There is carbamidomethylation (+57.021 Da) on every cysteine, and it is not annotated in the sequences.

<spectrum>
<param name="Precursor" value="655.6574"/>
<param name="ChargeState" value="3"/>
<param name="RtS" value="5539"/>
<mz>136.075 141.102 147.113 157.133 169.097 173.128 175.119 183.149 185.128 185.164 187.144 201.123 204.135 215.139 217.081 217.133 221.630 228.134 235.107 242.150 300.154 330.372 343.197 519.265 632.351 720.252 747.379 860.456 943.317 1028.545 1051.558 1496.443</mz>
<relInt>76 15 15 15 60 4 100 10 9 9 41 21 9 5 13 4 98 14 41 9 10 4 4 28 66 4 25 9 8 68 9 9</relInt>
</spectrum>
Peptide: DFVNCSTLPALN[Deamidated]LASWR
Match confidence: high, 90%
Calculated mass: 1963.9462 Da
Mass error: +2.1 ppm
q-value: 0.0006
Neutral mass: 1963.950 Da
Order not fixed by the main ion series: D1-L8, P9-A10, A14-W16
Matched peaks: y1+ = 175.119, y4+ = 519.265, y5+ = 632.351, y6+ = 747.379, y7+ = 860.456, y9+ = 1028.545, a2+ = 235.107, internal PA-CO = 141.102, internal AL-CO = 157.133, internal PA = 169.097, internal AL = 185.128, internal TL-CO = 187.144, internal TL = 215.139, internal ALN[Deamidated] = 300.154

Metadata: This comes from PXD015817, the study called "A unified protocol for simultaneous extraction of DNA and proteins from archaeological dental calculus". Species of origin: Homo sapiens. Recorded for this sample: material: archaeological dental calculus. Protease used: trypsin. Measurements were performed with Q Exactive as the instrument.